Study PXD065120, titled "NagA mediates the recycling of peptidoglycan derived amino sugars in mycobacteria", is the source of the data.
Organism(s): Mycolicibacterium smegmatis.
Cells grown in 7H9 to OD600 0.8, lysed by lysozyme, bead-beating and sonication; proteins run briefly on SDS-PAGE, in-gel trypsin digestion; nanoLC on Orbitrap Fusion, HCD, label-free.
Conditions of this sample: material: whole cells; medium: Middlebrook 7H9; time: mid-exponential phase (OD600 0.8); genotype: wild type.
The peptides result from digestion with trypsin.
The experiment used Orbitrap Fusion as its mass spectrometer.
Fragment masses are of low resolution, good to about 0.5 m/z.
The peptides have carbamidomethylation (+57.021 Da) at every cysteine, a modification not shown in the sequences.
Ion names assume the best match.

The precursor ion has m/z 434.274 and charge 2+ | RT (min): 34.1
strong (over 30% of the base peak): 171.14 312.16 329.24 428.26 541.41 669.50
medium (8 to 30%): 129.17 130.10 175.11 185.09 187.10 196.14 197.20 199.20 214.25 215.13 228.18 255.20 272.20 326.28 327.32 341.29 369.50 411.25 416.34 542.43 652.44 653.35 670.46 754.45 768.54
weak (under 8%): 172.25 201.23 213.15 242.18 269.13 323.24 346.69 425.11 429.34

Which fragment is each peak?
a2 171.14, y1 175.11, b2 199.20, y2-NH3 255.20, y2 272.20, y3 329.24, y4-NH3 411.25, y4 428.26, y4+i 429.34, y5 541.41, y5+i 542.43, y6-NH3 652.44, y6 669.50, y6+i 670.46, y7 768.54

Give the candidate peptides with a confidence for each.
1. VVQLVGPR [0.99]

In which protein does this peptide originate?
ATP-dependent DNA helicase (pcrA, A0R3N3), residues 84 to 91.

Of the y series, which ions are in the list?
y1, y2, y3, y4, y5, y6 and y7.